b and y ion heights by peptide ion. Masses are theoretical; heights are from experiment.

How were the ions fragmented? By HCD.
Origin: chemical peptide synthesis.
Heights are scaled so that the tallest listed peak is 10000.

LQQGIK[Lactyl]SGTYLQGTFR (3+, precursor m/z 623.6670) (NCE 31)
BEGIN PEAKS
<p m="175.119" h="6069"/> (y1)
<p m="242.150" h="3992"/> (b2)
<p m="304.661" h="334"/> (y5²⁺)
<p m="322.187" h="891"/> (y2)
<p m="361.203" h="390"/> (y6²⁺)
<p m="370.208" h="1853"/> (b3)
<p m="370.719" h="77"/> (b6²⁺)
<p m="423.235" h="1373"/> (y3)
<p m="427.230" h="871"/> (b4)
<p m="442.745" h="703"/> (b8²⁺)
<p m="480.257" h="7407"/> (y4)
<p m="493.259" h="96"/> (y8²⁺)
<p m="493.269" h="96"/> (b9²⁺)
<p m="540.314" h="2330"/> (b5)
<p m="565.285" h="903"/> (y10²⁺)
<p m="608.315" h="10000"/> (y5)
<p m="721.399" h="4543"/> (y6)
<p m="721.886" h="347"/> (y12²⁺)
<p m="740.430" h="607"/> (b6)
<p m="750.396" h="611"/> (y13²⁺)
<p m="774.407" h="233"/> (b14²⁺)
<p m="814.426" h="325"/> (y14²⁺)
<p m="827.462" h="479"/> (b7)
<p m="884.462" h="1860"/> (y7)
<p m="985.510" h="1056"/> (y8)
<p m="1042.532" h="2290"/> (y9)
<p m="1129.564" h="2295"/> (y10)
<p m="1148.595" h="629"/> (b10)
END PEAKS

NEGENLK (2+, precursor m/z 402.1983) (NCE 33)
BEGIN PEAKS
<p m="147.113" h="10000"/> (y1)
<p m="260.197" h="7021"/> (y2)
<p m="301.114" h="499"/> (b3)
<p m="374.240" h="6196"/> (y3)
END PEAKS

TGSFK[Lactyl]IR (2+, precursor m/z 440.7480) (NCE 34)
BEGIN PEAKS
<p m="159.076" h="2559"/> (b2)
<p m="175.119" h="10000"/> (y1)
<p m="246.108" h="665"/> (b3)
<p m="288.203" h="306"/> (y2)
<p m="488.319" h="4565"/> (y3)
<p m="635.388" h="2539"/> (y4)
<p m="722.420" h="3149"/> (y5)
<p m="779.441" h="3008"/> (y6)
END PEAKS

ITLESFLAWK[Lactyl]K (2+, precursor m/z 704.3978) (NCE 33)
BEGIN PEAKS
<p m="147.113" h="2405"/> (y1)
<p m="215.139" h="10000"/> (b2)
<p m="328.223" h="524"/> (b3)
<p m="347.229" h="6538"/> (y2)
<p m="533.308" h="5635"/> (y3)
<p m="604.345" h="5034"/> (y4)
<p m="717.429" h="3516"/> (y5)
<p m="864.498" h="2130"/> (y6)
<p m="951.530" h="4817"/> (y7)
<p m="1080.572" h="4656"/> (y8)
<p m="1193.656" h="3931"/> (y9)
<p m="1294.704" h="1958"/> (y10)
END PEAKS

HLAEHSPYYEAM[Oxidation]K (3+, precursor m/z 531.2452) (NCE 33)
BEGIN PEAKS
<p m="147.113" h="2485"/> (y1)
<p m="251.150" h="5449"/> (b2)
<p m="294.148" h="1625"/> (y2)
<p m="294.648" h="10000"/> (b5²⁺)
<p m="322.187" h="1060"/> (b3)
<p m="338.164" h="4905"/> (b6²⁺)
<p m="365.185" h="2164"/> (y3)
<p m="386.690" h="861"/> (b7²⁺)
<p m="451.230" h="7778"/> (b4)
<p m="459.207" h="3396"/> (y7²⁺)
<p m="468.222" h="1305"/> (b8²⁺)
<p m="494.228" h="1405"/> (y4)
<p m="549.754" h="980"/> (b9²⁺)
<p m="588.289" h="2100"/> (b5)
<p m="614.275" h="1799"/> (b10²⁺)
<p m="649.794" h="355"/> (b11²⁺)
<p m="657.291" h="3574"/> (y5)
<p m="675.321" h="2144"/> (b6)
<p m="727.835" h="153"/> (y12²⁺)
<p m="820.355" h="2357"/> (y6)
<p m="917.407" h="4141"/> (y7)
<p m="935.437" h="533"/> (b8)
<p m="1004.439" h="554"/> (y8)
<p m="1098.500" h="263"/> (b9)
END PEAKS

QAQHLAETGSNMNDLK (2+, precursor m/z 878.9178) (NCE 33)
BEGIN PEAKS
<p m="147.113" h="4446"/> (y1)
<p m="200.103" h="2268"/> (b2)
<p m="260.197" h="7207"/> (y2)
<p m="328.162" h="3906"/> (b3)
<p m="375.224" h="1450"/> (y3)
<p m="465.220" h="3081"/> (b4)
<p m="489.267" h="4131"/> (y4)
<p m="578.305" h="3760"/> (b5)
<p m="620.307" h="1741"/> (y5)
<p m="715.341" h="2383"/> (y13²⁺)
<p m="779.370" h="2047"/> (y14²⁺)
<p m="878.404" h="3735"/> (y8)
<p m="979.451" h="3315"/> (y9)
<p m="1108.494" h="3860"/> (y10)
<p m="1179.531" h="10000"/> (y11)
<p m="1292.615" h="4763"/> (y12)
END PEAKS

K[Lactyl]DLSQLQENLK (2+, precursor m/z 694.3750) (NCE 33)
BEGIN PEAKS
<p m="147.113" h="10000"/> (y1)
<p m="260.197" h="1580"/> (y2)
<p m="316.150" h="9771"/> (b2)
<p m="316.174" h="443"/> (y5²⁺)
<p m="374.240" h="1092"/> (y3)
<p m="429.234" h="4910"/> (b3)
<p m="503.282" h="1198"/> (y4)
<p m="516.266" h="355"/> (b4)
<p m="631.341" h="1027"/> (y5)
<p m="744.425" h="1048"/> (y6)
<p m="872.484" h="479"/> (y7)
<p m="959.516" h="1002"/> (y8)
END PEAKS

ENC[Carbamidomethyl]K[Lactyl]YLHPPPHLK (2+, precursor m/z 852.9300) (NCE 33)
BEGIN PEAKS
<p m="147.113" h="575"/> (y1)
<p m="244.093" h="355"/> (b2)
<p m="260.197" h="1130"/> (y2)
<p m="397.256" h="905"/> (y3)
<p m="494.309" h="2123"/> (y4)
<p m="591.361" h="4307"/> (y5)
<p m="688.414" h="10000"/> (y6)
<p m="825.473" h="1243"/> (y7)
<p m="938.557" h="486"/> (y8)
<p m="1101.620" h="1074"/> (y9)
<p m="1301.736" h="371"/> (y10)
END PEAKS

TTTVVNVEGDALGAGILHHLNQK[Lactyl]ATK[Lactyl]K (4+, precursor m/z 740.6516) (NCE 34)
BEGIN PEAKS
<p m="147.113" h="2668"/> (y1)
<p m="203.103" h="2004"/> (b2)
<p m="347.229" h="1282"/> (y2)
<p m="403.219" h="1323"/> (b4)
<p m="448.277" h="1532"/> (y3)
<p m="519.314" h="1316"/> (y4)
<p m="606.341" h="688"/> (y9²⁺)
<p m="616.330" h="349"/> (b6)
<p m="674.870" h="1472"/> (y10²⁺)
<p m="715.398" h="453"/> (b7)
<p m="719.430" h="760"/> (y5)
<p m="731.412" h="1112"/> (y11²⁺)
<p m="787.954" h="512"/> (y12²⁺)
<p m="816.465" h="2128"/> (y13²⁺)
<p m="851.984" h="1754"/> (y14²⁺)
<p m="880.494" h="10000"/> (y15²⁺)
<p m="937.036" h="2484"/> (y16²⁺)
<p m="961.531" h="1142"/> (y7)
<p m="972.555" h="1083"/> (y17²⁺)
<p m="1016.490" h="661"/> (b10)
<p m="1030.068" h="823"/> (y18²⁺)
<p m="1058.579" h="3447"/> (y19²⁺)
<p m="1074.615" h="1007"/> (y8)
<p m="1087.527" h="599"/> (b11)
<p m="1123.100" h="3606"/> (y20²⁺)
<p m="1172.635" h="1099"/> (y21²⁺)
<p m="1211.674" h="1969"/> (y9)
<p m="1229.656" h="724"/> (y22²⁺)
<p m="1348.733" h="1151"/> (y10)
<p m="1461.817" h="533"/> (y11)
END PEAKS

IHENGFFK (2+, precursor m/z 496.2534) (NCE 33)
BEGIN PEAKS
<p m="147.113" h="5127"/> (y1)
<p m="251.150" h="4460"/> (b2)
<p m="294.181" h="2729"/> (y2)
<p m="380.193" h="823"/> (b3)
<p m="439.711" h="10000"/> (y7²⁺)
<p m="612.314" h="2042"/> (y5)
<p m="698.326" h="1322"/> (b6)
<p m="741.357" h="3809"/> (y6)
<p m="878.416" h="808"/> (y7)
END PEAKS

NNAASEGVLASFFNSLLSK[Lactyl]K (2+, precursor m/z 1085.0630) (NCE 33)
BEGIN PEAKS
<p m="147.113" h="823"/> (y1)
<p m="229.093" h="8779"/> (b2)
<p m="300.130" h="10000"/> (b3)
<p m="347.229" h="1879"/> (y2)
<p m="371.167" h="3042"/> (b4)
<p m="434.261" h="4651"/> (y3)
<p m="458.199" h="609"/> (b5)
<p m="547.345" h="3032"/> (y4)
<p m="660.429" h="1760"/> (y5)
<p m="743.332" h="1075"/> (b8)
<p m="747.461" h="2313"/> (y6)
<p m="856.416" h="836"/> (b9)
<p m="861.504" h="1835"/> (y7)
<p m="1008.572" h="1993"/> (y8)
<p m="1155.641" h="1648"/> (y9)
<p m="1242.673" h="3762"/> (y10)
<p m="1313.710" h="3906"/> (y11)
<p m="1426.794" h="4023"/> (y12)
<p m="1525.862" h="854"/> (y13)
<p m="1582.884" h="2316"/> (y14)
<p m="1798.958" h="1257"/> (y16)
END PEAKS

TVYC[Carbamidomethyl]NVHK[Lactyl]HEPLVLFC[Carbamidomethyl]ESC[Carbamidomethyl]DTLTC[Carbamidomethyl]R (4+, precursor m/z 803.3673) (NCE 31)
BEGIN PEAKS
<p m="175.119" h="10000"/> (y1)
<p m="201.123" h="6885"/> (b2)
<p m="218.602" h="51"/> (y3²⁺)
<p m="325.668" h="1553"/> (y5²⁺)
<p m="364.187" h="952"/> (b3)
<p m="463.197" h="45"/> (y7²⁺)
<p m="549.281" h="961"/> (y4)
<p m="588.303" h="572"/> (b14³⁺)
<p m="637.326" h="103"/> (b15³⁺)
<p m="638.260" h="56"/> (b5)
<p m="737.329" h="293"/> (b6)
<p m="779.694" h="244"/> (y18³⁺)
<p m="854.380" h="246"/> (b20³⁺)
<p m="858.403" h="345"/> (y20³⁺)
<p m="887.402" h="70"/> (y14²⁺)
<p m="955.485" h="251"/> (b15²⁺)
<p m="1074.504" h="975"/> (b8)
<p m="1100.022" h="269"/> (b17²⁺)
<p m="1143.538" h="325"/> (b18²⁺)
<p m="1223.553" h="60"/> (b19²⁺)
<p m="1287.101" h="61"/> (y20²⁺)
<p m="1388.132" h="187"/> (b22²⁺)
<p m="1424.138" h="230"/> (y22²⁺)
END PEAKS